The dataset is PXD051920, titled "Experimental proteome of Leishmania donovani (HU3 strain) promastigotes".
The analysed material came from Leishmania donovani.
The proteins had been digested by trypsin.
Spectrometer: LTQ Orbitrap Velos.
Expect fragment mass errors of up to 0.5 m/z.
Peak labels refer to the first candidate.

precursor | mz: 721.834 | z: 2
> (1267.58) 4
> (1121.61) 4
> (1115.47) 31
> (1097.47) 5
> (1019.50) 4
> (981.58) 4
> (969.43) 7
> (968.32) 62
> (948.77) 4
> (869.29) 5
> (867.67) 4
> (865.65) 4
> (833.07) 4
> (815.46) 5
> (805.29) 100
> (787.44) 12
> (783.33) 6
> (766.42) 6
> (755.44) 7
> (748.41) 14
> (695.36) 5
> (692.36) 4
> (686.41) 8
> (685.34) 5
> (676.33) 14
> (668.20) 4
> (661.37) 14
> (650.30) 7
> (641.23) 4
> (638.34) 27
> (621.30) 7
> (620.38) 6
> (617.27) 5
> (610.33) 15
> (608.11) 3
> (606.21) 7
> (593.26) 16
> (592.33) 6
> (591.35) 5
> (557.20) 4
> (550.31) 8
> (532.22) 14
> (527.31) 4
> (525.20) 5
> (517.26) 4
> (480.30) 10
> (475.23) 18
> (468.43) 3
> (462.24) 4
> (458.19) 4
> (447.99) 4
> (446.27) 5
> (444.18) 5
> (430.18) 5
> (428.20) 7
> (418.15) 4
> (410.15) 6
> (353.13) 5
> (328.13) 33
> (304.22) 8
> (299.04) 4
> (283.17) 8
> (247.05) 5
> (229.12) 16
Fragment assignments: y2 304.22, y3 418.15, y4 532.22, y5 661.37, y6 748.41, y7 805.29, y8 968.32, y9 1115.47, b2 229.12, b3 328.13, b4 475.23, b5 638.34, b6 695.36, y9-18 1097.47, b5-18 620.38, a5 610.33, y8 13C 969.43
Assignment: DIVFYGSENNER (prob. 0.99)
Monoisotopic mass: 1441.6474 Da
Intensity explained: 58%
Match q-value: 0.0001